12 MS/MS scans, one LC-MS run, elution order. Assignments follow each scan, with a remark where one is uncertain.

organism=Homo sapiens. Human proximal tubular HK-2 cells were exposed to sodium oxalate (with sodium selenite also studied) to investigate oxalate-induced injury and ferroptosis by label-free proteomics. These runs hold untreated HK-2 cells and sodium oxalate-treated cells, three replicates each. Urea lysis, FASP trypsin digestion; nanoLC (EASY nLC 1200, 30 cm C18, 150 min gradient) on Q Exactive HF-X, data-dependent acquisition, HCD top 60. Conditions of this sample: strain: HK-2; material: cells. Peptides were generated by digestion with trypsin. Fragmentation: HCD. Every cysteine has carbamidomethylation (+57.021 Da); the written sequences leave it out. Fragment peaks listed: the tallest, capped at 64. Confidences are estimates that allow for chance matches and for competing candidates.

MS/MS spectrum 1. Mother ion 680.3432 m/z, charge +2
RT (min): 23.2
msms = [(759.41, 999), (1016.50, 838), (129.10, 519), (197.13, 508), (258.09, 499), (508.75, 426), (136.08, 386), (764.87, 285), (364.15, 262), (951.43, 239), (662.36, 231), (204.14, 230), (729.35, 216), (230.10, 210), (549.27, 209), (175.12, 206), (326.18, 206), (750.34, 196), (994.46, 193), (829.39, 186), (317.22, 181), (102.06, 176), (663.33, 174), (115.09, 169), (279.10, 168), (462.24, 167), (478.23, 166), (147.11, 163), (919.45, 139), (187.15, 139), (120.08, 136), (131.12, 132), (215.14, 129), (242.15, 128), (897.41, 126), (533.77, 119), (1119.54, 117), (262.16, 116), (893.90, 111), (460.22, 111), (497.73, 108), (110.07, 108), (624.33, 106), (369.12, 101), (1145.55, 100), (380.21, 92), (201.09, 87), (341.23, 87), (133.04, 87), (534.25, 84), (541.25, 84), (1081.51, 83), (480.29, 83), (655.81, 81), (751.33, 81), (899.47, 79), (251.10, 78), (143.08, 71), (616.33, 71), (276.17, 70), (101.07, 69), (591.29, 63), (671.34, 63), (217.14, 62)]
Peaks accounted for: y1 (175.12) | y2 (262.16) | y4 (478.23) | y5 (549.27) | y6 (662.36) | y7 (759.41) | y7(2+) (380.21) | y8 (919.45) | y8(2+) (460.22) | y9 (1016.50) | y9(2+) (508.75) | y10 (1145.55) | b2 (215.14) | b2-H2O (197.13) | b3-H2O (326.18) | a2 (187.15) | precursor-H2O(2+) (671.34) | immonium E (102.06) | immonium C(cam) (133.04)
Ranked matches:
#1 LTEPCPLASESR - 0.99
Modifications: only the fixed ones
Precursor mass error: +16.0 ppm
Share of listed intensity explained: 41%
Precursor neutral mass: 1358.672 Da
Cleavage: one end was not made by the enzyme
Residues whose order the peaks leave open: L1-T2, S9-E10

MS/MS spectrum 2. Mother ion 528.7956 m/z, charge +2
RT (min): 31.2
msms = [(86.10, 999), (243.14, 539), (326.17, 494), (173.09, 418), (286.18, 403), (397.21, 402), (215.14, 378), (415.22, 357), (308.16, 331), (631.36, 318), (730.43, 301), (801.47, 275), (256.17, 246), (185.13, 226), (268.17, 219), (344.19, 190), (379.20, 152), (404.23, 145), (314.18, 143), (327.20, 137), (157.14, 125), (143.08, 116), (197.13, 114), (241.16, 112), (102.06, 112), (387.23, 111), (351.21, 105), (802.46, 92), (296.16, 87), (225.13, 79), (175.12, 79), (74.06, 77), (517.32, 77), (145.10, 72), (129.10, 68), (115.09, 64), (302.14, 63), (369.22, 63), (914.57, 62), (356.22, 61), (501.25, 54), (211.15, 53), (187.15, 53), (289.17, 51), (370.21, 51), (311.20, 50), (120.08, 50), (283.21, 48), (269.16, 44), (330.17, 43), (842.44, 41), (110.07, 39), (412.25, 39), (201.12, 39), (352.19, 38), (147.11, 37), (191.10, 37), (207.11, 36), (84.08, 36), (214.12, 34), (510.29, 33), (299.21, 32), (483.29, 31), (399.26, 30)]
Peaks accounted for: y1 (175.12) | y2 (289.17) | y4 (501.25) | y7 (842.44) | b2 (215.14) | b3 (330.17) | b2-H2O (197.13) | a2 (187.15) | immonium T (74.06) | immonium L/I (86.10)
Ranked matches:
#1 ITDLLPDNR - 0.35
Precursor neutral mass: 1055.577 Da

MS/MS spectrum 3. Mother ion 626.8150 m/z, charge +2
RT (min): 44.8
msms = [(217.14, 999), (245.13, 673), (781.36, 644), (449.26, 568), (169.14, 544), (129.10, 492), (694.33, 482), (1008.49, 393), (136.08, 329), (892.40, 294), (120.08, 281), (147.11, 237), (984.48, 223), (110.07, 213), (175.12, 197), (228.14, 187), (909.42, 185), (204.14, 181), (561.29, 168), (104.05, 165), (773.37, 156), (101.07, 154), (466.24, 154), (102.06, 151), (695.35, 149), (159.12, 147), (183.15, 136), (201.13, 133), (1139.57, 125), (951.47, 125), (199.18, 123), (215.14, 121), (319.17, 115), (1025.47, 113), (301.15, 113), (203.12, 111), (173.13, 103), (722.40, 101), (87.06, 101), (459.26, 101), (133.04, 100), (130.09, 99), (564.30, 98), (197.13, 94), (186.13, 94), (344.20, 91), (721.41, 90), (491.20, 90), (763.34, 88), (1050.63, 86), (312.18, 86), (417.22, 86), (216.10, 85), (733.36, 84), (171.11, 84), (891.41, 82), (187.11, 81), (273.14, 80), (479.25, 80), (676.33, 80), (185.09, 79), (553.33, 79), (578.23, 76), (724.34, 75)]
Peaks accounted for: y1 (147.11) | y2 (204.14) | y3 (319.17) | y4 (466.24) | y6 (694.33) | y7 (781.36) | y8 (909.42) | y9 (1008.49) | b2 (245.13) | y1-H2O (129.10) | y1-NH3 (130.09) | y2-H2O (186.13) | y2-NH3 (187.11) | y8-H2O (891.41) | y8-NH3 (892.40) | a2 (217.14) | internal-SP (185.09) | internal-QS (216.10) | internal-PMFD (491.20) | immonium Q (101.07) | immonium M (104.05) | immonium F (120.08)
Ranked matches:
#1 IMVQSPMFDGK - 0.99
Modifications: none
Precursor mass error: +13.0 ppm
Share of listed intensity explained: 50%
Precursor neutral mass: 1251.615 Da
Cleavage: one end was not made by the enzyme
Residues whose order the peaks leave open: I1-M2, P6-M7

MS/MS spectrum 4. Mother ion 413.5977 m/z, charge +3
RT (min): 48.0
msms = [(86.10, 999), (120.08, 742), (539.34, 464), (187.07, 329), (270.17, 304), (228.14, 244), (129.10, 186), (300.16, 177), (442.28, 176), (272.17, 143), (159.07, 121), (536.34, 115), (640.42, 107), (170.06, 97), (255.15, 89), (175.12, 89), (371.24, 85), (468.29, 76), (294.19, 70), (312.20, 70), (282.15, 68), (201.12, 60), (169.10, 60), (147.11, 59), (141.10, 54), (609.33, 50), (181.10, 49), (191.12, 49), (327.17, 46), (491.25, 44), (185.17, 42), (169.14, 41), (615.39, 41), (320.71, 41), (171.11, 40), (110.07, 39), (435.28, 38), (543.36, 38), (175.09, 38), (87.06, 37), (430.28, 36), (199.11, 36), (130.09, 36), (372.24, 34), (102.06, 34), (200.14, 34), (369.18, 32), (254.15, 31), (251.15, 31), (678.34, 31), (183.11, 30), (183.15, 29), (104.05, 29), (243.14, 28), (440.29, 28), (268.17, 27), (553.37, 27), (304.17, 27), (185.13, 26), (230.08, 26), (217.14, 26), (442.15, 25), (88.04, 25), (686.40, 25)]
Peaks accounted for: y1 (175.12) | y2 (272.17) | y3 (371.24) | y4 (442.28) | y5 (539.34) | y5(2+) (270.17) | y6 (686.40) | b4 (440.29) | y2-NH3 (255.15) | internal-PA-CO (141.10) | internal-PA (169.10) | internal-AV (171.11) | internal-PT-H2O (181.10) | internal-PT (199.11) | internal-PAV (268.17) | internal-PTL (312.20) | immonium L/I (86.10) | immonium F (120.08)
Ranked matches:
#1 LKPTLFPAVPR - 0.99
Modifications: none
Precursor mass error: +13.4 ppm
Share of listed intensity explained: 55%
Precursor neutral mass: 1237.771 Da
Cleavage: one end was not made by the enzyme
Residues whose order the peaks leave open: L1-T4

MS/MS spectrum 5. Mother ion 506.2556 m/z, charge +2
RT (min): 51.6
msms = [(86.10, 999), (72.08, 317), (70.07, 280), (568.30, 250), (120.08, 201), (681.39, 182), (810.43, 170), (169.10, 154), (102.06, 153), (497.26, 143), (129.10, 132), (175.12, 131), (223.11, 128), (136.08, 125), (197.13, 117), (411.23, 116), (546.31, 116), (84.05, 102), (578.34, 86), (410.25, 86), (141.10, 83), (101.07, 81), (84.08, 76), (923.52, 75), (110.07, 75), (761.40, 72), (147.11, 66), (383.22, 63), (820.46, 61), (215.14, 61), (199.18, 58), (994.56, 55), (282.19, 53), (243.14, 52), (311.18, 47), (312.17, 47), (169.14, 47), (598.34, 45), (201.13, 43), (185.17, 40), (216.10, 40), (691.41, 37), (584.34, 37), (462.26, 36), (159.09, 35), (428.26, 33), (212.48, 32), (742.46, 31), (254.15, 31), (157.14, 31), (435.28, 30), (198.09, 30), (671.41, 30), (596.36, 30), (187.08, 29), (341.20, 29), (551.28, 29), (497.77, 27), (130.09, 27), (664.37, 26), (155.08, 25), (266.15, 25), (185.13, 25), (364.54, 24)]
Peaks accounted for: y1 (175.12) | y3 (435.28) | y4 (598.34) | y5 (761.40) | a2 (223.11) | immonium L/I (86.10) | immonium F (120.08) | immonium Y (136.08)
Ranked matches:
#1 SYYYFLR - 0.50
Precursor neutral mass: 1010.497 Da

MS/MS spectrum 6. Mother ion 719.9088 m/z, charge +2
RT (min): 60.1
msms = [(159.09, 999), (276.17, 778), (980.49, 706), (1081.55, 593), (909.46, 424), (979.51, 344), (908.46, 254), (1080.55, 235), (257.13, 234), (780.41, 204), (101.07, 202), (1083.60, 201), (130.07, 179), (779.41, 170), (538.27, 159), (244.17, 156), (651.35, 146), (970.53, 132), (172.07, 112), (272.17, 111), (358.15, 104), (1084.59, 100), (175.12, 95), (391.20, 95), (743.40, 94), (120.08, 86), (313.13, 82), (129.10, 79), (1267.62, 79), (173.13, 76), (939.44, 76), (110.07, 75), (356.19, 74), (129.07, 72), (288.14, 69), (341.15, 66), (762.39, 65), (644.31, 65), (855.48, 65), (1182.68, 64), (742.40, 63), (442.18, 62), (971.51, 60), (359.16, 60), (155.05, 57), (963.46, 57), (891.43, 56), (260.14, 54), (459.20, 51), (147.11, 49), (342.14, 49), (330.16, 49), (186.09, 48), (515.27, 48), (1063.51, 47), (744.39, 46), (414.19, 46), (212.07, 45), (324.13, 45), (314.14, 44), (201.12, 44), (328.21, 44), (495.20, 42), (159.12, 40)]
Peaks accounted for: y1 (147.11) | y2 (244.17) | y5 (515.27) | y7 (742.40) | y8 (855.48) | y9 (970.53) | y10 (1083.60) | y11 (1182.68) | b2 (129.07) | b3 (257.13) | b4 (356.19) | y1-H2O (129.10) | a2 (101.07)
Ranked matches:
#1 AGQVLDINLAAEPK - 0.90
Modifications: none
Precursor mass error: +14.1 ppm
Share of listed intensity explained: 16%
Precursor neutral mass: 1437.803 Da
Cleavage: one end was not made by the enzyme
Residues whose order the peaks leave open: A1-G2, N8-L9, A10-E12

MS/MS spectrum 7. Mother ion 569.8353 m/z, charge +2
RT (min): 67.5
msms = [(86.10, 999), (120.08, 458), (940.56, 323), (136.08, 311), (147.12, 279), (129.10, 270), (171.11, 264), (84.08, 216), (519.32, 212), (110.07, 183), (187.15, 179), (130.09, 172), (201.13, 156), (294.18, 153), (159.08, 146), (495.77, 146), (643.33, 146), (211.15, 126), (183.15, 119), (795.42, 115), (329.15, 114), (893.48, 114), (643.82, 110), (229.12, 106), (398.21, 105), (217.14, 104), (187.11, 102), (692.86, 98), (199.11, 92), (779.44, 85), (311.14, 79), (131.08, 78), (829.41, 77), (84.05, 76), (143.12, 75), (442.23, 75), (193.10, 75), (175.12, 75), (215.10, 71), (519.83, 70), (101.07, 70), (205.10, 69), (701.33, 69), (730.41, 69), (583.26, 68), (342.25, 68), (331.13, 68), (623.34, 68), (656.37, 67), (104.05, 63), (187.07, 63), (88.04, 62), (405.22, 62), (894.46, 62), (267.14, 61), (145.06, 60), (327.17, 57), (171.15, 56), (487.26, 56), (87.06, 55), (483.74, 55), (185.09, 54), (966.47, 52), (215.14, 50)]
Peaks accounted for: nothing assigned
Ranked matches: unidentified
Precursor neutral mass: 1137.656 Da

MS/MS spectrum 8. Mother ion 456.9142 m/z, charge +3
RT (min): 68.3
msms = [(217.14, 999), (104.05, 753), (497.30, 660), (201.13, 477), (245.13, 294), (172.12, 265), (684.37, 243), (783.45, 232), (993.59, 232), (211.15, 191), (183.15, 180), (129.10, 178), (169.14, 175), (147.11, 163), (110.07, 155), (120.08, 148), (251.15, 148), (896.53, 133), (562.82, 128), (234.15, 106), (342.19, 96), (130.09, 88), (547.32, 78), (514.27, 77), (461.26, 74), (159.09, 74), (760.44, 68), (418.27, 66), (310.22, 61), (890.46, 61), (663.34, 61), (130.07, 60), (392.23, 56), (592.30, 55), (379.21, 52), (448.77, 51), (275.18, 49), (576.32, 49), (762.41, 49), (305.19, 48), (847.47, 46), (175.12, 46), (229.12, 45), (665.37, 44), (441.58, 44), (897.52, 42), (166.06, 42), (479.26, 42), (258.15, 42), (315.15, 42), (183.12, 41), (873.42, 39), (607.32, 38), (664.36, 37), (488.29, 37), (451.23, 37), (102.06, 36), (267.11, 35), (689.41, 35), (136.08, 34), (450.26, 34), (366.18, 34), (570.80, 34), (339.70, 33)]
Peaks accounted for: y1 (147.11) | y2 (275.18) | y3 (461.26) | y4 (592.30) | y5 (663.34) | y6 (762.41) | y7 (890.46) | y8(2+) (514.27) | y9(2+) (570.80) | b2 (229.12) | b4 (479.26) | b5 (607.32) | y1-H2O (129.10) | y1-NH3 (130.09) | y2-NH3 (258.15) | y7-NH3 (873.42) | a2 (201.13) | precursor-NH3(3+) (451.23) | internal-LHQ (379.21) | immonium M (104.05) | immonium H (110.07) | immonium W (159.09)
Ranked matches:
#1 DILHQVAMWQK - 0.98
Modifications: none
Precursor mass error: +13.7 ppm
Share of listed intensity explained: 33%
Precursor neutral mass: 1367.721 Da
Cleavage: one end was not made by the enzyme
Residues whose order the peaks leave open: D1-I2

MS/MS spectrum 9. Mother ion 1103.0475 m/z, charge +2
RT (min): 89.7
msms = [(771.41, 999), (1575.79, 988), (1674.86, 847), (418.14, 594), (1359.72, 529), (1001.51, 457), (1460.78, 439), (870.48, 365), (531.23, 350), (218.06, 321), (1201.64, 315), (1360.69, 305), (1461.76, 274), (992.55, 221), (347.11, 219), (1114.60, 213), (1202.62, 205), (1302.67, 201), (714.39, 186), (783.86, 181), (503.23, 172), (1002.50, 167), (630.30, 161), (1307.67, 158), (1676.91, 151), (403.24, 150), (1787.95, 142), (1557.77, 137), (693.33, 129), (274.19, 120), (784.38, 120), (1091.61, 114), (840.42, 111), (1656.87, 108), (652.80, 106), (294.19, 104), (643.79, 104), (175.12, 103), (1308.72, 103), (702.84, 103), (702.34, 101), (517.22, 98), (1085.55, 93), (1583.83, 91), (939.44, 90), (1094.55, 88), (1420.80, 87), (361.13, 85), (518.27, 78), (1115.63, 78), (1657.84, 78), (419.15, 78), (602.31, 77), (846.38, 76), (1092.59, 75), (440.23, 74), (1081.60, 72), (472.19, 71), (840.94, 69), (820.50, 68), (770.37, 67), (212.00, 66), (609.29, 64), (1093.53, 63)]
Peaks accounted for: y1 (175.12) | y2 (274.19) | y3 (403.24) | y4 (518.27) | y6 (714.39) | y7 (771.41) | y8 (870.48) | y9 (1001.51) | y10 (1114.60) | y11 (1201.64) | y12 (1302.67) | y13 (1359.72) | y14 (1460.78) | y15 (1575.79) | y16 (1674.86) | y17 (1787.95) | b2 (218.06) | b3 (347.11) | b4 (418.14) | b5 (531.23) | b6 (630.30) | b8 (846.38) | y15-H2O (1557.77) | y16-H2O (1656.87) | y16-NH3 (1657.84) | a5 (503.23)
Ranked matches:
#1 GCEAIVDTGTSLMVGPVDEVR - 0.99
Modifications: only the fixed ones
Precursor mass error: +15.9 ppm
Share of listed intensity explained: 66%
Precursor neutral mass: 2204.080 Da
Cleavage: one end was not made by the enzyme
Residues whose order the peaks leave open: G1-C2, P16-V17

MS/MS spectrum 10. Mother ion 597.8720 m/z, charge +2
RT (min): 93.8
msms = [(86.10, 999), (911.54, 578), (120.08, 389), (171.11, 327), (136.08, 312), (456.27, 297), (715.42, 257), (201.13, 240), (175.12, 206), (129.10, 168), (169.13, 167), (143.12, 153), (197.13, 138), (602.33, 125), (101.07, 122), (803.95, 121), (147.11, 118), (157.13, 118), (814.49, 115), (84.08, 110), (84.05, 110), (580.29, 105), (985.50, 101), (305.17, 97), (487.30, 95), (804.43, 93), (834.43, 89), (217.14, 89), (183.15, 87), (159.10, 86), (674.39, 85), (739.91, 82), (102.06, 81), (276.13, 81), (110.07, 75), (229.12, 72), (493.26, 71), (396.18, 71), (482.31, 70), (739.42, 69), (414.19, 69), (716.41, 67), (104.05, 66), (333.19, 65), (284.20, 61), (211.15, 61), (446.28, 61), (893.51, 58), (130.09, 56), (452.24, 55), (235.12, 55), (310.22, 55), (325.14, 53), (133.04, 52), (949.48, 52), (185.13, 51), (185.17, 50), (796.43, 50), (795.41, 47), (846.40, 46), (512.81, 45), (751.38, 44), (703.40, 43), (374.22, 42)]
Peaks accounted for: y1 (175.12) | y3 (374.22) | y4 (487.30) | y5 (602.33) | y6 (715.42) | y7 (814.49) | y8 (911.54) | y8(2+) (456.27) | y9(2+) (512.81) | b2 (171.11) | b3 (284.20) | y8-H2O (893.51) | a2 (143.12) | internal-LA-CO (157.13) | internal-PV-CO (169.13) | internal-LP-CO (183.15) | internal-LA (185.13) | internal-PV (197.13) | internal-LD-CO (201.13) | internal-LP (211.15) | internal-LD (229.12) | internal-VLP (310.22) | immonium Q-NH3 (84.05) | immonium L/I (86.10) | immonium Q (101.07)
Ranked matches:
#1 AVLPVLDLAQR - 0.99
Modifications: none
Precursor mass error: +13.6 ppm
Share of listed intensity explained: 57%
Precursor neutral mass: 1193.729 Da
Cleavage: one end was not made by the enzyme
Residues whose order the peaks leave open: A1-V2, A9-Q10

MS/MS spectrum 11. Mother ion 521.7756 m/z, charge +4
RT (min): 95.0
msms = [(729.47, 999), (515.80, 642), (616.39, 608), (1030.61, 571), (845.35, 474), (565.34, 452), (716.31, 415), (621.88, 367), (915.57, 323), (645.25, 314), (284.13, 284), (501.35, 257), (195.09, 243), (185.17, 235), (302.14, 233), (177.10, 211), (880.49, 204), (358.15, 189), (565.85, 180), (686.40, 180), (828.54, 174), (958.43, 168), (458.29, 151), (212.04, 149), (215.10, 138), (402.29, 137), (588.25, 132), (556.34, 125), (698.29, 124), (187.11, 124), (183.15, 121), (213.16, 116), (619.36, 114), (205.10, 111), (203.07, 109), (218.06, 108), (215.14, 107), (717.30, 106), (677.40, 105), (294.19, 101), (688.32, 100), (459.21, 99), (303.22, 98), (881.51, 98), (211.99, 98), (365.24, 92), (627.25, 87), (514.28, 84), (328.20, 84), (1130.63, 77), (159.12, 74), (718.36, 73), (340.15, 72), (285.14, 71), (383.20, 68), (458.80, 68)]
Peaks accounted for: nothing assigned
Ranked matches: no peptide assigned
Precursor neutral mass: 2083.073 Da

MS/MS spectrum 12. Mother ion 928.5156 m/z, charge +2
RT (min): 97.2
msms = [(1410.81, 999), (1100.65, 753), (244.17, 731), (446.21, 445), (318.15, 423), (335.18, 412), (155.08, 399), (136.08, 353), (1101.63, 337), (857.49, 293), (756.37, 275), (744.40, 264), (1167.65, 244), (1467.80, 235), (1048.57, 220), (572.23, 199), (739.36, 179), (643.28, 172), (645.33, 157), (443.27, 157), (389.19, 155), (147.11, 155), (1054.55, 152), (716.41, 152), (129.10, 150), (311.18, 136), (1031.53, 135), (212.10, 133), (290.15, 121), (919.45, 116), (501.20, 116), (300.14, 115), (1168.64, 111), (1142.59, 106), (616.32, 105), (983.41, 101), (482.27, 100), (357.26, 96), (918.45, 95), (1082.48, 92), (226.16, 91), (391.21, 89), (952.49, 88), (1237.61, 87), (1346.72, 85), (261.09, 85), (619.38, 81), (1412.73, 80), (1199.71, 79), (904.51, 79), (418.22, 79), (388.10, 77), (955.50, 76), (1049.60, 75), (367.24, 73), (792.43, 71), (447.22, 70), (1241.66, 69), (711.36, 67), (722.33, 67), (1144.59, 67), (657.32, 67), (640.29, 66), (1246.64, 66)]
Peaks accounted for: y1 (147.11) | y2 (244.17) | y3 (357.26) | y5 (619.38) | y8 (904.51) | y10 (1100.65) | y11 (1199.71) | y13 (1410.81) | b2 (155.08) | b3 (318.15) | b4 (446.21) | b7 (756.37) | b9 (952.49) | b12 (1237.61) | y1-H2O (129.10) | y2-H2O (226.16) | y6-H2O (716.41) | b3-H2O (300.14) | b6-NH3 (640.29) | b7-NH3 (739.36) | a3 (290.15) | internal-PN (212.10) | internal-PVGI (367.24) | internal-PYQ (389.19) | internal-PVGIDY (645.33) | immonium Y (136.08)
Ranked matches:
#1 GPYQPNVPVGIDYVIPK - 0.99
Modifications: none
Precursor mass error: +15.4 ppm
Share of listed intensity explained: 56%
Precursor neutral mass: 1855.017 Da
Cleavage: one end was not made by the enzyme
Residues whose order the peaks leave open: G1-P2, P5-N6, P8-V9, G10-D12, Y13-V14